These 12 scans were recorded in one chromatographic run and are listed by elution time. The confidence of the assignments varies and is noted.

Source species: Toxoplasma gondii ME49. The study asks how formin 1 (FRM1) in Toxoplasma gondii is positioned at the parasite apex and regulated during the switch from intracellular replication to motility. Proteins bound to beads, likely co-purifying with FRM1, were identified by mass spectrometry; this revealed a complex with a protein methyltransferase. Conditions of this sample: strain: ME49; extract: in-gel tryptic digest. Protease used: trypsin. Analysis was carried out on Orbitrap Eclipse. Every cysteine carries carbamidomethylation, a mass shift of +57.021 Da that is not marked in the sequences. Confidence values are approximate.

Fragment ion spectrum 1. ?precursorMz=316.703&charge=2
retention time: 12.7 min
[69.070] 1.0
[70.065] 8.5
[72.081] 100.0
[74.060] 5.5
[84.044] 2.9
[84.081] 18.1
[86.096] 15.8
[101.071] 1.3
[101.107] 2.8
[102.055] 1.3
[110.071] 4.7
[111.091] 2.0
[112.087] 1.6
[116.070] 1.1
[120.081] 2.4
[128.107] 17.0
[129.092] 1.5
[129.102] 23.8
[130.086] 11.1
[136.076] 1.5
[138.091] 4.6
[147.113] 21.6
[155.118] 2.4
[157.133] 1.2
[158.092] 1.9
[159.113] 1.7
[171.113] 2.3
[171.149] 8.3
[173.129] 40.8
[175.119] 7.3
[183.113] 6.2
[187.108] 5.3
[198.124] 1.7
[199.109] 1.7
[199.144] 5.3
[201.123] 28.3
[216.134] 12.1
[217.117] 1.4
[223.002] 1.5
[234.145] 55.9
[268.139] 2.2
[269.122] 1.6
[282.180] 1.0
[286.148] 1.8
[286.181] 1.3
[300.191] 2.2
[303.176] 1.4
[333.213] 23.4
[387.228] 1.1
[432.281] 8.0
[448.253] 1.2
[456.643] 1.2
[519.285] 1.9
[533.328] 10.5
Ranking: unknown

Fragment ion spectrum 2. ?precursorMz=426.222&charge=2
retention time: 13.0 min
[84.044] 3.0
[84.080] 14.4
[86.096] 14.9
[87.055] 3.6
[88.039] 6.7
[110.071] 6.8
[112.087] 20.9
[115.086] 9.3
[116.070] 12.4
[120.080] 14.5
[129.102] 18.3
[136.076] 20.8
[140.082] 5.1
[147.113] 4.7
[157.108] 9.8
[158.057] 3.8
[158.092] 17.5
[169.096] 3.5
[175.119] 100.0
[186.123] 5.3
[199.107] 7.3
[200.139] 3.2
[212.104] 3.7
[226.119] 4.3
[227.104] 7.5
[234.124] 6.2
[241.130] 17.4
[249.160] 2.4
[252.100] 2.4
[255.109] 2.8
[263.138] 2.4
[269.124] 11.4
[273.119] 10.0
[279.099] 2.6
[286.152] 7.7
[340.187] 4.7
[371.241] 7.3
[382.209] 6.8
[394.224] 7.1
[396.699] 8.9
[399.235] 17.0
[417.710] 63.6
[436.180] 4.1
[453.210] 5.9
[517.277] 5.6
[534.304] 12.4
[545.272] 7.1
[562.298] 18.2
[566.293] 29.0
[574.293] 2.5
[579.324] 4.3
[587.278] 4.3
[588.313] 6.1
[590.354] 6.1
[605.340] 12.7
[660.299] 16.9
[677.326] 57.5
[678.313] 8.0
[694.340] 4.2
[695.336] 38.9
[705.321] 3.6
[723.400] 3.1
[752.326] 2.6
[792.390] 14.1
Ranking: unidentified

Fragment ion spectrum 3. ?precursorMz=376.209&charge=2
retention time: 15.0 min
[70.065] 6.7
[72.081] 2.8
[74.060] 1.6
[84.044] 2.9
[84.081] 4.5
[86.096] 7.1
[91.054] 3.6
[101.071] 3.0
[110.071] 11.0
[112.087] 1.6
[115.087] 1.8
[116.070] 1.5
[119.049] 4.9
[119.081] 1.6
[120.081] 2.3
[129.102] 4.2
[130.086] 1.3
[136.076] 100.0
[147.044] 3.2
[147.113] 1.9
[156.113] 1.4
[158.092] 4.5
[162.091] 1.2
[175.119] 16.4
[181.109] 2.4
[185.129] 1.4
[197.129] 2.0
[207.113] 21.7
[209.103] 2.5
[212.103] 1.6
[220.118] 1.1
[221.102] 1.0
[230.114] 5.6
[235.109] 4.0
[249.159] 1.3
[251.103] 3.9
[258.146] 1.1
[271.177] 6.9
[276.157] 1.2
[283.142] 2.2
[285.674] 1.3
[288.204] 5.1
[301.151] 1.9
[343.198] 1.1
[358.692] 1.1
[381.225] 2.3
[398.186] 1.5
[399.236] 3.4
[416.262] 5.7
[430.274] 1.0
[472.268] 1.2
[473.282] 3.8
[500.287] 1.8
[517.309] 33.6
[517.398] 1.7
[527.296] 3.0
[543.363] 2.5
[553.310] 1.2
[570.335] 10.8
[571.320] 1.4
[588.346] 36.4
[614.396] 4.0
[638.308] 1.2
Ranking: no confident match

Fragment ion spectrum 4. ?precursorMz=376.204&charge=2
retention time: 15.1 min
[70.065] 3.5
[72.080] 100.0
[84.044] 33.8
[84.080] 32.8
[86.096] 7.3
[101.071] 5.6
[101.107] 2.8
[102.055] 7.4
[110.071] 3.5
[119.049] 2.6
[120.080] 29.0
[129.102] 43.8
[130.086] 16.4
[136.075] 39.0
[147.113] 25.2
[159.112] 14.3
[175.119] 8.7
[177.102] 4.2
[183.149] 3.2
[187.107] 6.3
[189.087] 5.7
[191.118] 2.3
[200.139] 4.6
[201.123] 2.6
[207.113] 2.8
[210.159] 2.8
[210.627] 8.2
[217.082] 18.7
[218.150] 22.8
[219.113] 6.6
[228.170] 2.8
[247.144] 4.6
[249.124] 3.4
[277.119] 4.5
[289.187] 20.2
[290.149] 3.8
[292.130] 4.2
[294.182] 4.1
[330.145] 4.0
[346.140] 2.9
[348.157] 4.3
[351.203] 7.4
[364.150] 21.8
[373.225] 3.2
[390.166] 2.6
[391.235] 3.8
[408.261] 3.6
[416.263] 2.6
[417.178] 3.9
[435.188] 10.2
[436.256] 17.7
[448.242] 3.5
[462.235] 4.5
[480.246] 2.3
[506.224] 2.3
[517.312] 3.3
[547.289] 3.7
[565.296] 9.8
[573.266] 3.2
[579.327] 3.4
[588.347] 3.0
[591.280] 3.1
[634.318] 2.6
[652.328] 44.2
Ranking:
1. VSEFAAK	confident, 99%
Matched intensity: 76%
Assigned peaks: 72.080 imm V | 84.044 imm E-H2O | 84.080 imm K-NH3 | 101.107 imm K | 102.055 imm E | 120.080 imm F | 129.102 y1-H2O | 130.086 y1-NH3 | 147.113 y1 | 159.112 a2 | 187.107 b2 | 189.087 int(SE-CO) | 191.118 int(FA-CO) | 200.139 y2-H2O | 201.123 y2-NH3 | 217.082 int(SE) | 218.150 y2 | 219.113 int(FA) | 249.124 int(EF-CO) | 277.119 int(EF) | 289.187 y3 | 290.149 int(FAA) | 330.145 int(EFA-H2O) | 346.140 int(SEF-H2O) | 348.157 int(EFA) | 364.150 int(SEF) | 435.188 int(SEFA) | 436.256 y4 | 547.289 y5-H2O | 565.296 y5 | 634.318 y6-H2O | 652.328 y6

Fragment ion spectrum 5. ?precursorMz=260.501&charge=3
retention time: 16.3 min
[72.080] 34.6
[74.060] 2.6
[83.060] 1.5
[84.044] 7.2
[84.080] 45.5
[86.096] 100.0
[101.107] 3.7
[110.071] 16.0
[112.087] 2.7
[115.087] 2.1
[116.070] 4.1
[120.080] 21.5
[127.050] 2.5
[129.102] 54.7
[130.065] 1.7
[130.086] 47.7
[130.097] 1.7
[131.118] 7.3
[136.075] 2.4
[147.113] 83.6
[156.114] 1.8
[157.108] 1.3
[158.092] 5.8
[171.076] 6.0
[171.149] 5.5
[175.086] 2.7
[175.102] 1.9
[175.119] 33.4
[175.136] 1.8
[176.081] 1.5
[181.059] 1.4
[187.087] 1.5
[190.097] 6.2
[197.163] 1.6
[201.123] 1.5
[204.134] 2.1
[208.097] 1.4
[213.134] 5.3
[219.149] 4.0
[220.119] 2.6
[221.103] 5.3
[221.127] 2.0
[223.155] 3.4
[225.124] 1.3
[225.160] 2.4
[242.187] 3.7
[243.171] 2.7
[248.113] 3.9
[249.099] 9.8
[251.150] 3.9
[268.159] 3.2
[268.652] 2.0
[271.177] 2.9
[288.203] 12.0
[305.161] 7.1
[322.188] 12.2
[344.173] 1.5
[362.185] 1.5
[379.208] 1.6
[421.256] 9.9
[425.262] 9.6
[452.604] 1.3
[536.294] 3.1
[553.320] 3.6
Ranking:
1. IHAVALR	possible, 55%
Assigned peaks: 72.080 imm V | 86.096 imm L/I | 110.071 imm H | 112.087 imm R-NH3 | 157.108 y1-H2O | 158.092 y1-NH3 | 175.119 y1 | 223.155 a2 | 251.150 b2 | 271.177 y2-NH3 | 288.203 y2 | 322.188 b3 | 379.208 int(HAVA) | 421.256 b4

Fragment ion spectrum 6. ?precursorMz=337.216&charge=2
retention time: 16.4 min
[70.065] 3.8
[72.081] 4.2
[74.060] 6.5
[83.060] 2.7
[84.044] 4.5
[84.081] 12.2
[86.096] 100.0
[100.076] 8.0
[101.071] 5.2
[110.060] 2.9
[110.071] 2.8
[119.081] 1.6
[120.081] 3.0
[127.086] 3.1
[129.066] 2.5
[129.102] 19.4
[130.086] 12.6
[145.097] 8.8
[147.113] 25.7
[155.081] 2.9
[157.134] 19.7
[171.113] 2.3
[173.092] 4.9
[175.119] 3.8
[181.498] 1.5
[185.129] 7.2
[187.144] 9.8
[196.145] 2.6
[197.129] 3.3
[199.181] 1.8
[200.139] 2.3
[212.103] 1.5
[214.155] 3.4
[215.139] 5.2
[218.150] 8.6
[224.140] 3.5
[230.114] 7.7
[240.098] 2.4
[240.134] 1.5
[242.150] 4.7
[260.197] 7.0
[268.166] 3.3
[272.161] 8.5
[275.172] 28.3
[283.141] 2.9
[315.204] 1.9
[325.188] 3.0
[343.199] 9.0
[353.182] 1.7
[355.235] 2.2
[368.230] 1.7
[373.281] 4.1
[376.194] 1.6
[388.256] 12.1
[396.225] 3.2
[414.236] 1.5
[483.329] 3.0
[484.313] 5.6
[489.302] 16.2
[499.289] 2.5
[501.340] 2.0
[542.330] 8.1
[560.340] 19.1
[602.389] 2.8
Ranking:
1. LATLGAK	probable, 95%
Matched intensity: 77%
Assigned peaks: 74.060 imm T | 84.081 imm K-NH3 | 86.096 imm L/I | 101.071 int(GA-CO) | 129.066 int(GA) | 129.102 y1-H2O | 130.086 y1-NH3 | 145.097 int(AT-CO) | 147.113 y1 | 155.081 int(AT-H2O) | 157.134 a2 | 171.113 int(LG) | 173.092 int(AT) | 185.129 b2 | 187.144 int(TL-CO) | 197.129 int(TL-H2O) | 200.139 y2-H2O | 215.139 int(TL) | 218.150 y2 | 242.150 int(LGA) | 268.166 b3-H2O | 272.161 y6-NH3^2+ | 275.172 y3 | 343.199 int(ATLG) | 388.256 y4 | 489.302 y5 | 542.330 y6-H2O | 560.340 y6

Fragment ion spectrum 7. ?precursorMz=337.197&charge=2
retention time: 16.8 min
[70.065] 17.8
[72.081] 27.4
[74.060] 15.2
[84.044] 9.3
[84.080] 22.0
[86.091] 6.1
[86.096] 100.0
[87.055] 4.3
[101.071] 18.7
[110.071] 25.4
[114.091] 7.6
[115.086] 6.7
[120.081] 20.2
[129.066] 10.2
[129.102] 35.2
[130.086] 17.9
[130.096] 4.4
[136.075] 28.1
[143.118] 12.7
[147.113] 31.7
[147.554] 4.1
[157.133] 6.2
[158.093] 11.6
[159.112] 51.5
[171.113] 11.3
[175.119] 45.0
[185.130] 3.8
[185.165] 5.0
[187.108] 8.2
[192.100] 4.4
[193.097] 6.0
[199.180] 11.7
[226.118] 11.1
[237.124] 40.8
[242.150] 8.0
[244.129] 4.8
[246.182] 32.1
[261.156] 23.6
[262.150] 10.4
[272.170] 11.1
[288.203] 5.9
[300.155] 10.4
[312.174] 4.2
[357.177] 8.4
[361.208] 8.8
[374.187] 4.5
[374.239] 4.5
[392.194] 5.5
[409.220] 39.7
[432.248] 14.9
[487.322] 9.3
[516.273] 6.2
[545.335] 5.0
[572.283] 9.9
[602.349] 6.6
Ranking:
1. AGLADVK	probable, 95%
Matched intensity: 41%
Assigned peaks: 72.081 imm V | 84.080 imm K-NH3 | 86.096 imm L/I | 101.071 a2 | 129.066 b2 | 129.102 y1-H2O | 130.086 y1-NH3 | 147.113 y1 | 242.150 b3 | 246.182 y2 | 300.155 int(LAD) | 357.177 int(GLAD) | 361.208 y3 | 432.248 y4 | 545.335 y5 | 602.349 y6

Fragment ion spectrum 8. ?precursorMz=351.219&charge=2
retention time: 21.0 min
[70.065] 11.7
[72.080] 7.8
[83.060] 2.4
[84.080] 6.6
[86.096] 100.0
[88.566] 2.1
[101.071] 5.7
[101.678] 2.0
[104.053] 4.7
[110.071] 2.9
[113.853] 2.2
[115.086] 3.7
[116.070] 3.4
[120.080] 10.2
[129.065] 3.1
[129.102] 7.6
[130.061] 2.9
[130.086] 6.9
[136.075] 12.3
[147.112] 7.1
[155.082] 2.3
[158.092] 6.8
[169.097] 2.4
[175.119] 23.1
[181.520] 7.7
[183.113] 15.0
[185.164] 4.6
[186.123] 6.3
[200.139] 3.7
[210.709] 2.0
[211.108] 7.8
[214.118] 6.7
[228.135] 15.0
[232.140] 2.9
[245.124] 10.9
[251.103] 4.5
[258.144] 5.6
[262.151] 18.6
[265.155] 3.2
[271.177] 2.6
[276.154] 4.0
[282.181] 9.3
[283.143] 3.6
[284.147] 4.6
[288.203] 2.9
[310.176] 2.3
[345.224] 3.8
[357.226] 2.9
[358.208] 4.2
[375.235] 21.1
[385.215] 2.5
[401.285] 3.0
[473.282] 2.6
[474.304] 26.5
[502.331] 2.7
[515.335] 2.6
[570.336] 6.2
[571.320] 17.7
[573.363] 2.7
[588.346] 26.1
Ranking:
1. GAATLLR	likely, 80%
Assigned peaks: 86.096 imm L/I | 101.071 a2 | 129.065 b2 | 158.092 y1-NH3 | 175.119 y1 | 271.177 y2-NH3 | 283.143 b4-H2O | 288.203 y2 | 401.285 y3 | 502.331 y4 | 573.363 y5

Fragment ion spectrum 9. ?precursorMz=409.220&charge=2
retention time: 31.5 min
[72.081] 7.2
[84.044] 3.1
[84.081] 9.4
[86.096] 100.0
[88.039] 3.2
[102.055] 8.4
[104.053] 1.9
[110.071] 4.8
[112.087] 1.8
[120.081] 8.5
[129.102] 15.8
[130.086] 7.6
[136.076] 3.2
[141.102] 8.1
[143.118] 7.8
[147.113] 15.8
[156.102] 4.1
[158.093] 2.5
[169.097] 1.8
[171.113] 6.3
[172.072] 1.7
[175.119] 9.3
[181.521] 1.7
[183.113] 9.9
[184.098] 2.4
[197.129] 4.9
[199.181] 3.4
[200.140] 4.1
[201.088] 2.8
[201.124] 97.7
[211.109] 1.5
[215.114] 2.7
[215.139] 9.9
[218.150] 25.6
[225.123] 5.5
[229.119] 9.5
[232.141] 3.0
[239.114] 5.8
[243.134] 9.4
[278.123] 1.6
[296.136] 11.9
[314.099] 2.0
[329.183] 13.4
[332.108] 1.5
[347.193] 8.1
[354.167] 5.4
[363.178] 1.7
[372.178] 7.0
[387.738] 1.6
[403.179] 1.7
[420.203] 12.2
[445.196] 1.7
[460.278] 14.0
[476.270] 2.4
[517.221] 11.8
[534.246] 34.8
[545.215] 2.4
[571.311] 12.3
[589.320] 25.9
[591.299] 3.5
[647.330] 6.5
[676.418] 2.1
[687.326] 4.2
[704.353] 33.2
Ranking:
1. LGINGMGR	confident, 99%
Matched intensity: 37%
Assigned peaks: 86.096 imm L/I | 104.053 imm M | 112.087 imm R-NH3 | 143.118 a2 | 158.093 y1-NH3 | 171.113 b2 | 175.119 y1 | 215.114 y2-NH3 | 232.141 y2 | 363.178 y3 | 403.179 y4-NH3 | 420.203 y4 | 517.221 y5-NH3 | 534.246 y5 | 647.330 y6 | 687.326 y7-NH3 | 704.353 y7

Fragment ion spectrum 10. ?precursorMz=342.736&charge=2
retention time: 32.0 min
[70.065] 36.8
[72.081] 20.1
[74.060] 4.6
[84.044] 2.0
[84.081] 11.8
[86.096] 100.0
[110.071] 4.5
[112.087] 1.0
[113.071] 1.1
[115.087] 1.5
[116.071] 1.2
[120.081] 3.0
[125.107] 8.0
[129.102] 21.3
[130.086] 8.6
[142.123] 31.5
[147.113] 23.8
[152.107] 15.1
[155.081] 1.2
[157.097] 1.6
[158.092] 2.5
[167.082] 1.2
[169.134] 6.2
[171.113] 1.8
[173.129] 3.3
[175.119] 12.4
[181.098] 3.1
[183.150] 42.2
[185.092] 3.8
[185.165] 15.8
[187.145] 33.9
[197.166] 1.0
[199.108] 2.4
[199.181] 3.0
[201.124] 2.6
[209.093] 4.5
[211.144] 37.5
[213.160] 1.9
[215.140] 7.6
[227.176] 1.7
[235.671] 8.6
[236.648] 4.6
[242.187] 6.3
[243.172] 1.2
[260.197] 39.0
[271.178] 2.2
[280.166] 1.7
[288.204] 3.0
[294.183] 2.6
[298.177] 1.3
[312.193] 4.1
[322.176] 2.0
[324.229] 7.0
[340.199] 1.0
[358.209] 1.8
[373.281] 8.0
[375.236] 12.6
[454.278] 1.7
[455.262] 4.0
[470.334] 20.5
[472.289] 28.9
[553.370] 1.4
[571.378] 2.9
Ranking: unidentified

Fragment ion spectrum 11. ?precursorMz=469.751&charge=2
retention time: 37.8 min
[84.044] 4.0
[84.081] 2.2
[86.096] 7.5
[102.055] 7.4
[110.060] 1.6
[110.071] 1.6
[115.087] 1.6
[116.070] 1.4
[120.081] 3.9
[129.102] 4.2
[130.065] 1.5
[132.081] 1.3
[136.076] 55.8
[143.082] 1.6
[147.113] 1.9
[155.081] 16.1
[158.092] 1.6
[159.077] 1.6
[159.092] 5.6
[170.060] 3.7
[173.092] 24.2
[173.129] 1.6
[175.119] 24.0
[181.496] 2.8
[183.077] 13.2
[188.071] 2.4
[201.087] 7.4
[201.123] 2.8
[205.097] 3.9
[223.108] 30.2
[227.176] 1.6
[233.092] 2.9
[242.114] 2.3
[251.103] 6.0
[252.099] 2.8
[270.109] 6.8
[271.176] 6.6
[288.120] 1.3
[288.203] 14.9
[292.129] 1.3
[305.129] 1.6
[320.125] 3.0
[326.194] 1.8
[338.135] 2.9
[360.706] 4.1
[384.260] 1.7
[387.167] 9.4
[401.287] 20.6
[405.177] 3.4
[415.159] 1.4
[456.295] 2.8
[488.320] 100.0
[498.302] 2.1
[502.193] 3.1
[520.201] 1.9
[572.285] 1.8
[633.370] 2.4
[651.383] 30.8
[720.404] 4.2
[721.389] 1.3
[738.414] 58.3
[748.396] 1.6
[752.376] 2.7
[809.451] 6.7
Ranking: unassigned

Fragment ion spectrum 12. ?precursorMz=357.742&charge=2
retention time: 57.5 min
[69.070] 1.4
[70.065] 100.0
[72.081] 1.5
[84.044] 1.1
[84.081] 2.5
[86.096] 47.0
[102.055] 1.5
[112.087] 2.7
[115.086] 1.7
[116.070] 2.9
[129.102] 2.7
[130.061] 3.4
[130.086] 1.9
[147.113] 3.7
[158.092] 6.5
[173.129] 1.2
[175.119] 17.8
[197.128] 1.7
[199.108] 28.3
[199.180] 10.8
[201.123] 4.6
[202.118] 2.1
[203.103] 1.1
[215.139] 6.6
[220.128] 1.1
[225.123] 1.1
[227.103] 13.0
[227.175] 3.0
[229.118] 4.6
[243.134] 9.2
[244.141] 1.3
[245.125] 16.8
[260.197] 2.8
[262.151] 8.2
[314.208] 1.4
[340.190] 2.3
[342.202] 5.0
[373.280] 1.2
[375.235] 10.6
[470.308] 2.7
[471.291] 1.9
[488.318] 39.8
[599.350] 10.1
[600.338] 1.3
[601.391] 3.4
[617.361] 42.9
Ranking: no reliable match